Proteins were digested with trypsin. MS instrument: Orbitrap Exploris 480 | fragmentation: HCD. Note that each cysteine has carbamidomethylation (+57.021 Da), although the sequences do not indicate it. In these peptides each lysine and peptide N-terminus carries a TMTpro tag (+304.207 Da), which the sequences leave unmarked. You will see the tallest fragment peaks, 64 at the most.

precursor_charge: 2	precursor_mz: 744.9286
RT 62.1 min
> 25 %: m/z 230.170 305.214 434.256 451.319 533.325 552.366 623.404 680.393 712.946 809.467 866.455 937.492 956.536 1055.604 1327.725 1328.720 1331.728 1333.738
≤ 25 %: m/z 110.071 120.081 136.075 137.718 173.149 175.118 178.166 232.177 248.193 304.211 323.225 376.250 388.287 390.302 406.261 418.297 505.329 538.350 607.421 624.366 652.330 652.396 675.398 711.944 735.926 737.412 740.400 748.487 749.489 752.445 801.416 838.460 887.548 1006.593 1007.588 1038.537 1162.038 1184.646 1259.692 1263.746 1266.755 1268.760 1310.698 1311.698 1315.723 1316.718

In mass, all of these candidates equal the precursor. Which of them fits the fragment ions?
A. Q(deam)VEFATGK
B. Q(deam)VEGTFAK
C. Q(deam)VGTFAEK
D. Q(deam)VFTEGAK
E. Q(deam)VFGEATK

E fits best. The number of matched b and y ions is 6 for A, 6 for B, 7 for C, 8 for D and 14 for E.

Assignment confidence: 0.99
Fragment ions: 451.32 y1, 552.37 y2, 623.40 y3, 752.45 y4, 809.47 y5, 956.54 y6, 1055.60 y7, 434.26 b1, 533.33 b2, 680.39 b3, 737.41 b4, 866.46 b5, 937.49 b6, 1038.54 b7, 406.26 a1, 505.33 a2, 652.40 a3, 838.46 a5, 735.93 precursor-H2O^2+, 120.08 immonium F, 305.21 whole tag